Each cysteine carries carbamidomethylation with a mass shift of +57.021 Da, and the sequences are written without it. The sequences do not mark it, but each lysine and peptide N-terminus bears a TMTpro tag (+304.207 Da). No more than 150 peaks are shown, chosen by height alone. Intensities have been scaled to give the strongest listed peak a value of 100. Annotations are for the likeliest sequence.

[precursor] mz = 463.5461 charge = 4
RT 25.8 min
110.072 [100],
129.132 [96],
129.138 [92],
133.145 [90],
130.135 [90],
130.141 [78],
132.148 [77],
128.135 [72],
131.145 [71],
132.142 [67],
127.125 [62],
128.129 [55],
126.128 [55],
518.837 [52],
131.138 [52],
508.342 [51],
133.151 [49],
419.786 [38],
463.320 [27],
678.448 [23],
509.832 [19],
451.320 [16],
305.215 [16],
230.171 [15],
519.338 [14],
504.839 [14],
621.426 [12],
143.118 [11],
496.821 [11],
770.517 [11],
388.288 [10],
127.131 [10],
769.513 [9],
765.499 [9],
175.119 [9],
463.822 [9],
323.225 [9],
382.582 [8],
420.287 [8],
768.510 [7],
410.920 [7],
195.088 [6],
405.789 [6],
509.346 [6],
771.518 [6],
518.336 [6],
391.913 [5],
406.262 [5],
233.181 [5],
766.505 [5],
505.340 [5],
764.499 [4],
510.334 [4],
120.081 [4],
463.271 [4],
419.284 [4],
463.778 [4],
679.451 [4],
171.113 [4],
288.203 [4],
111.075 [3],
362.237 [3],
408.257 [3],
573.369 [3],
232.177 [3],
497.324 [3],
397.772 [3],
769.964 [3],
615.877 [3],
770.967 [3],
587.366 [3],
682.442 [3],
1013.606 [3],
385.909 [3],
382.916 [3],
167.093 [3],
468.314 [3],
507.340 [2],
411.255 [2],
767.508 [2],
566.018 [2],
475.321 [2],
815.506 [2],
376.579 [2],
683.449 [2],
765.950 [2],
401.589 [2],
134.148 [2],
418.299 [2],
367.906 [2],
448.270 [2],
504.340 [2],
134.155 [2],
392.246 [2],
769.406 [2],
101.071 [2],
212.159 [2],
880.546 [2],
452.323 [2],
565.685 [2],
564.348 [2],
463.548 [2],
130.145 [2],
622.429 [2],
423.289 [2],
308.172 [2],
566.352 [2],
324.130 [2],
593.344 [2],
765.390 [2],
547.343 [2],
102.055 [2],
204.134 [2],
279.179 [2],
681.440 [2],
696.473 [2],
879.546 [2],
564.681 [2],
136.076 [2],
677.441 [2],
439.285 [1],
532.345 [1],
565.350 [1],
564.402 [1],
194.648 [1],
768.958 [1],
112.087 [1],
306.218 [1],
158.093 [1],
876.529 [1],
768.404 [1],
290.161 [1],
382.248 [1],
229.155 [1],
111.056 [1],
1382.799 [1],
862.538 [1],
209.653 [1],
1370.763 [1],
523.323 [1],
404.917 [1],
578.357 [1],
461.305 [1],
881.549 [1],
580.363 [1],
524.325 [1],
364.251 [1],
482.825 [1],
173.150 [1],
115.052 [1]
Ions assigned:
451.320 y1
508.342 y2
621.426 y3
678.448 y4
815.506 y5
408.257 y5(2+)
1013.606 y7
406.262 b1
419.786 b2(2+)
468.314 b3(2+)
518.837 b4(2+)
587.366 b5(2+)
391.913 b5(3+)
615.877 b6(2+)
410.920 b6(3+)
509.832 b4-H2O(2+)
578.357 b5-H2O(2+)
463.548 precursor(4+)
143.118 internal-GI-CO
167.093 internal-HG-CO
171.113 internal-GI
195.088 internal-HG
308.172 internal-HGI
110.072 H immonium
305.215 tag ion
126.128 reporter ion
127.125 reporter ion
127.131 reporter ion
128.129 reporter ion
128.135 reporter ion
129.132 reporter ion
129.138 reporter ion
130.135 reporter ion
130.141 reporter ion
130.145 reporter ion
131.138 reporter ion
131.145 reporter ion
132.142 reporter ion
132.148 reporter ion
133.145 reporter ion
133.151 reporter ion
134.148 reporter ion
134.155 reporter ion
111.075 H immonium M+1
306.218 tag ion M+1
392.246 b5(3+) M+1
411.255 b6(3+) M+1
420.287 b2(2+) M+1
452.323 y1 M+1
509.346 y2 M+1
510.334 b4-H2O(2+) M+1
519.338 b4(2+) M+1
622.429 y3 M+1
679.451 y4 M+1
Candidate: TKPTHGIGK (confidence 99%)
PTMs: only the fixed ones
Elemental formula: C65[13C]21H146N16[15N]6O21
Precursor error: -0.4 ppm
Explained intensity: 81%
Backbone bonds with an ion: 8 of 8
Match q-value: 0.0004
Organism: Homo sapiens
Order taken from the database: none

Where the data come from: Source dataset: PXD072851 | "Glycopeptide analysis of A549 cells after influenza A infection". Sample conditions: organism: Homo sapiens; influenza A virus; strain: A549; material: cells; fraction: F13. Protease for the digest: trypsin. The technique used to fragment the peptides was HCD.